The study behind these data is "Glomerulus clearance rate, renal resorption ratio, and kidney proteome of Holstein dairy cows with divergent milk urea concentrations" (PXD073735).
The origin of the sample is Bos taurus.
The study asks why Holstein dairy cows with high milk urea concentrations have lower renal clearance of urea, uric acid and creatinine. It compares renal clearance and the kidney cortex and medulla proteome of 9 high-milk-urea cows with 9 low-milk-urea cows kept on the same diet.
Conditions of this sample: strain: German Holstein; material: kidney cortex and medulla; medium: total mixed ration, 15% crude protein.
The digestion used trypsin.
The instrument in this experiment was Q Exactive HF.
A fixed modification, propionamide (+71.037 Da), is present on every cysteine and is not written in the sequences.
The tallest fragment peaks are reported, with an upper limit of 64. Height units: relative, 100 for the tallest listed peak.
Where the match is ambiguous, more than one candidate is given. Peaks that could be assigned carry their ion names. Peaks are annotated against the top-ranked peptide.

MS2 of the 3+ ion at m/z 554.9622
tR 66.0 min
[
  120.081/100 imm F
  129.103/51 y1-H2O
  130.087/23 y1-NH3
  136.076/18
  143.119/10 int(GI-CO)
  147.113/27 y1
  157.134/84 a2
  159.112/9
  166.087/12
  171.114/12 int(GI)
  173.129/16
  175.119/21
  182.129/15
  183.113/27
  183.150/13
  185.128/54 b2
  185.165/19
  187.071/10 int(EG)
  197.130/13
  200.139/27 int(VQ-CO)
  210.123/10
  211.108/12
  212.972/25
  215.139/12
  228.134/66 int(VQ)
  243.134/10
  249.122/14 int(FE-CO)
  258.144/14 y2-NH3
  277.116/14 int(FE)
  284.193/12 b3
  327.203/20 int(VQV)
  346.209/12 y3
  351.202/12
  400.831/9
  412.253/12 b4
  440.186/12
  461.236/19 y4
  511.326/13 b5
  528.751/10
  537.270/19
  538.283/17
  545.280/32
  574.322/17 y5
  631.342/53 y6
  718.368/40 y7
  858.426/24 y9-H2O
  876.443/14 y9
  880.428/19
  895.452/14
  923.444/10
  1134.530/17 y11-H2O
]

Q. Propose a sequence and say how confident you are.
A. AIVQVFEGTSGIDAQK
Posterior probability: 99%
Next best: nothing close

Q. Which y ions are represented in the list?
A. y1, y3, y4, y5, y6, y7 and y9.